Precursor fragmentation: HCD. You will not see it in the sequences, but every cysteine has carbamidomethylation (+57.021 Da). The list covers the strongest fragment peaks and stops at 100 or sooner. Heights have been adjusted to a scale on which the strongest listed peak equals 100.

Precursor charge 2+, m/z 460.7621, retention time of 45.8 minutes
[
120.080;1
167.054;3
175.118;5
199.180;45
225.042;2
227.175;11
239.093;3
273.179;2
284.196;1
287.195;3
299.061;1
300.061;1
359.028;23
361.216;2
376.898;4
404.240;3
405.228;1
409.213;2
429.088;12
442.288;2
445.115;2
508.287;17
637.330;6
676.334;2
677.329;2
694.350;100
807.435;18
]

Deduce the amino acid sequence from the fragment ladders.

Precursor neutral mass is 919.510 Da (m/z 460.7621, charge state 2+).

The y series is read from the C-terminus and starts from water plus a proton (19.018):
y1 175.118: +156.100 = R
y 361.216: +186.098 = a gap (could be W, or S + V, in either order)
y 508.287: +147.071 = F
y 637.330: +129.043 = E
y 694.350: +57.020 = G
y 807.435: +113.085 = L/I
From the last y ion up to MH+: 113.08 = L/I

Stepping through the b ions from the N-terminus, beginning from a proton (1.007):
b2 227.175: +226.168 = perhaps L/I + L/I
b3 284.196: +57.021 = G

Partial sequence: LLGEF[gap 186.098]R. Leu and Ile weigh the same, so both are written L.

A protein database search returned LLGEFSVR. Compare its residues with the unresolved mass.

186.098 Da is SV, whose residues add up to 186.100.
The whole peptide comes to 919.513 Da, against 919.510 measured.

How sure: 0.95
Fragment assignments:
immonium F: 120.08
y1: 175.12
a2: 199.18
b2: 227.18
b3: 284.20
y3: 361.22
y4: 508.29
y5: 637.33
y6-18: 676.33
y6-17: 677.33
y6: 694.35
y7: 807.44